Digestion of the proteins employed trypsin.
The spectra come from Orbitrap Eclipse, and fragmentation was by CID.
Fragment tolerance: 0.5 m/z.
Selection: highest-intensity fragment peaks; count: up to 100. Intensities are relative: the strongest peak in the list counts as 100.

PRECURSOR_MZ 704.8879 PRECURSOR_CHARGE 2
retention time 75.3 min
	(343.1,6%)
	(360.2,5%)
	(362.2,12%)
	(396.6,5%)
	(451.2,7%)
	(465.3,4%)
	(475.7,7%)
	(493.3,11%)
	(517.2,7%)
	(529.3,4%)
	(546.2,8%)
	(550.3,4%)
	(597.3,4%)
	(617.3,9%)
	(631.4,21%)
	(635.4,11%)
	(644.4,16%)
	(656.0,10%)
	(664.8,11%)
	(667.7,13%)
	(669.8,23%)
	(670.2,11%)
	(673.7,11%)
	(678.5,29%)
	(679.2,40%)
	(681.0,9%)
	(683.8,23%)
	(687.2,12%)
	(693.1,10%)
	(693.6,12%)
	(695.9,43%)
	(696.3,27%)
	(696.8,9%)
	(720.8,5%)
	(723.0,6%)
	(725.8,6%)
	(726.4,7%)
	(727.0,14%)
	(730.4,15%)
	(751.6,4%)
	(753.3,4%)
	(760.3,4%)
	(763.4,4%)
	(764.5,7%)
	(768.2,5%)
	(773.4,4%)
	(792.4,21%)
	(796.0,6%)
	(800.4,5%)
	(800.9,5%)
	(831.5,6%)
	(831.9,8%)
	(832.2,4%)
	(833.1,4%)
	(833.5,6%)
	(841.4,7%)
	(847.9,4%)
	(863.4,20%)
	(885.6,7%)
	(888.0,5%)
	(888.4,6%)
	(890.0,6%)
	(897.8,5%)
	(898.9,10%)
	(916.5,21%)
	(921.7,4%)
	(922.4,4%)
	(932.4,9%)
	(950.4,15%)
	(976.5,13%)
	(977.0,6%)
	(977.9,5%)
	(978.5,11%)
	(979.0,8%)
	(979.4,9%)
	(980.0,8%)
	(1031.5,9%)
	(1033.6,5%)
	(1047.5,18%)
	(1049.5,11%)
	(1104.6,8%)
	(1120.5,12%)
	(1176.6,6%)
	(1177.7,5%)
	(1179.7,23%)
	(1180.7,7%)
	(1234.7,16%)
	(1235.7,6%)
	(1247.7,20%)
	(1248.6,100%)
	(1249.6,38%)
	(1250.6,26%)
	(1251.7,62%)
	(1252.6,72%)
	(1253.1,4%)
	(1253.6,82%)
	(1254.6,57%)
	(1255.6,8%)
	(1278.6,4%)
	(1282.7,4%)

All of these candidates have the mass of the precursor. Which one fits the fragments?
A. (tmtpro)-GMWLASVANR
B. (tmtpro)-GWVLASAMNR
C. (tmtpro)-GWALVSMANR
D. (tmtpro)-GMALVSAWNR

Option A.

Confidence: 99%
Matched peaks:
360.2	y3+
546.2	y5+
617.3	y6+
730.4	y7+
916.5	y8+
1047.5	y9+
362.2	b1+
493.3	b2+
679.2	b3+
792.4	b4+
863.4	b5+
950.4	b6+
1049.5	b7+
1120.5	b8+
1234.7	b9+
343.1	y3-NH3+
529.3	y5-NH3+
932.4	b6-H2O+
1031.5	b7-H2O+
465.3	a2+
764.5	a4+
695.9	prec-H2O++
1235.7	b9+ 13C